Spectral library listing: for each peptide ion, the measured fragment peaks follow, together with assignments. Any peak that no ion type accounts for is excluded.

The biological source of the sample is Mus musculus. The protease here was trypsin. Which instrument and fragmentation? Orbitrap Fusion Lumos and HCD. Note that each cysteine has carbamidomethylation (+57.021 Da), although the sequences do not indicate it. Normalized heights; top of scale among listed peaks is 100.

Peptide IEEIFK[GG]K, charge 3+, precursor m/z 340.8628
<pre>
1) 102.055=24 <imm. E>
2) 120.081=100 <imm. F>
3) 129.102=45 <y1-H2O>
4) 130.086=27 <y1-NH3>
5) 147.113=31 <y1>
6) 215.139=85 <a2>
7) 243.134=62 <b2>
8) 372.176=37 <b3>
9) 389.250=59 <y2>
10) 536.318=53 <y3>
11) 649.402=16 <y4>
</pre>
Est. probability: 99%